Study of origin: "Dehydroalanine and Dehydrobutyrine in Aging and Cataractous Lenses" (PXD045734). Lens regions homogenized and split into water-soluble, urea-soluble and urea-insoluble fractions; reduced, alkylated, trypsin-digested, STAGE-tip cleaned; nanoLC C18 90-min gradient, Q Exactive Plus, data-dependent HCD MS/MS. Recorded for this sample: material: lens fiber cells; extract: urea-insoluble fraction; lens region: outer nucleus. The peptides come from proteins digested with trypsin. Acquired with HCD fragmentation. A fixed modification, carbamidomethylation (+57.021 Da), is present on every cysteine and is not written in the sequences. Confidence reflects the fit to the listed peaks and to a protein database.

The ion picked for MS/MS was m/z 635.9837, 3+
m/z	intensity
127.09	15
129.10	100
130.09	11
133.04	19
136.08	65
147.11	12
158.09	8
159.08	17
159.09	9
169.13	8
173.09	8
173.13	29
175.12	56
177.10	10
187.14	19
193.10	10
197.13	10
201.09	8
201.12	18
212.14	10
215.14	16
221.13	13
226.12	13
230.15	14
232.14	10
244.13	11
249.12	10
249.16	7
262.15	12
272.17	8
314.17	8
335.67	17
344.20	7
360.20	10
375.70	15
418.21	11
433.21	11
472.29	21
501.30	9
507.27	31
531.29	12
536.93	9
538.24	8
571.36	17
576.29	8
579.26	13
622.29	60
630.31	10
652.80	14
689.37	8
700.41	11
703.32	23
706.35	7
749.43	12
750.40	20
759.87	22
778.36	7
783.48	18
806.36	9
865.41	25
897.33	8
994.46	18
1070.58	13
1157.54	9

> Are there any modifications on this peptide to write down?
Yes. On the peptide: deamidation on N12.

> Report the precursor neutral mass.
The neutral mass is 1904.929 Da, from (m/z − 1.00728) × 3.

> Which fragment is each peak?
| m/z | ion |
|---|---|
| 175.12 | y1 +R |
| 232.14 | y2 +G |
| 360.20 | y3 +Q |
| 507.27 | y4 +F |
| 622.29 | y5 +N(deam) |
| 750.40 | y6 +K |
| 375.70 | y6^2 |
| 865.41 | y7 +D |
| 433.21 | y7^2 |
| 994.46 | y8 +E |
| 1157.54 | y9 +Y |
| 579.26 | y9^2 |
| 652.80 | y10^2 +F |
| 703.32 | y11^2 +T |
| 759.87 | y12^2 +I |
| 159.08 | b2 +TG |
| 501.30 | b5 +TKI |
| 749.43 | b7 +TF |
| 158.09 | y1-17 |
| 630.31 | prec-17^3 |
| 187.14 | internal IT-28 |
| 197.13 | internal IT-18 |
| 212.14 | internal TK-18 |
| 215.14 | internal IT |
| 221.13 | internal TF-28 |
| 230.15 | internal TK |
| 244.13 | internal DK |
| 249.12 | internal TF |
| 136.08 | Imm-Y |

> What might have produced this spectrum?
TGTKITFYEDKN(deam)FQGR
Conf.: secure, 98%

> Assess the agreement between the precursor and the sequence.
From the calculated m/z, 635.9829, an error of +1.3 ppm follows.